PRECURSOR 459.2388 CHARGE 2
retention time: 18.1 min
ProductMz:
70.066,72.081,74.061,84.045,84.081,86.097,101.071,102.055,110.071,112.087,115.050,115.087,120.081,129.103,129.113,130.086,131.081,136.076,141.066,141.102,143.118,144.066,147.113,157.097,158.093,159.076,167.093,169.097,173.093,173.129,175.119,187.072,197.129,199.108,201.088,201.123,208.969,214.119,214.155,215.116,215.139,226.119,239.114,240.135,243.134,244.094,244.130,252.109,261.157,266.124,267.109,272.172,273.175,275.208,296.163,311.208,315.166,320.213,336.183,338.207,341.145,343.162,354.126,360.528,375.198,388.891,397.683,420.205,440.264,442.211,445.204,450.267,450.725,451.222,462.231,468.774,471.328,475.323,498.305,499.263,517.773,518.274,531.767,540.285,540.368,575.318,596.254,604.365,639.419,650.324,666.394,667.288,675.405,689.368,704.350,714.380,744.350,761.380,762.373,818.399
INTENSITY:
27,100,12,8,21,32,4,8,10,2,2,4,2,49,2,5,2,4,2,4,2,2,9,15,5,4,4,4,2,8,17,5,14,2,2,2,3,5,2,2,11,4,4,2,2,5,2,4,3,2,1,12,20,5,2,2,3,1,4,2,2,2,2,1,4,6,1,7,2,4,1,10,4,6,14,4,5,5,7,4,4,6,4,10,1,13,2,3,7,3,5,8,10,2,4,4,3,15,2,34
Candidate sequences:
  VGGELSNNK [firm, 99%]
Modified residues: none; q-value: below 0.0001
Fragment ions: 72.081 = imm(V); 84.045 = imm(E-H2O); 84.081 = imm(K-NH3); 86.097 = imm(L/I); 102.055 = imm(E); 115.050 = int GG; 129.103 = a2; 130.086 = y1-NH3; 147.113 = y1; 157.097 = b2; 159.076 = int GE-CO; 173.129 = int LS-CO; 187.072 = int GE; 201.123 = int LS; 214.119 = b3; 215.139 = int EL-CO; 243.134 = int EL; 244.094 = int GGE; 244.130 = y2-NH3; 261.157 = y2; 315.166 = a4; 343.162 = b4; 375.198 = y3; 445.204 = y4-NH3; 450.725 = precursor-NH3 2+; 462.231 = y4; 575.318 = y5; 744.350 = y7-NH3; 761.380 = y7; 818.399 = y8

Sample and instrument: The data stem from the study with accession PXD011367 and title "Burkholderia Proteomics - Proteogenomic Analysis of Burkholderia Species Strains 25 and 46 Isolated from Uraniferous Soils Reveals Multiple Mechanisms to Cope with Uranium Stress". The biological material was derived from Burkholderia sp. H5.7(2011). The sample: strain: SRS-46; genome: SAMN08567954; material: cells; treatment: untreated (no uranium); dose: 0 µM uranium; time: 1 day; medium: 4 M medium with 0.04% yeast extract. Proteolysis: trypsin. These spectra were measured on Q Exactive.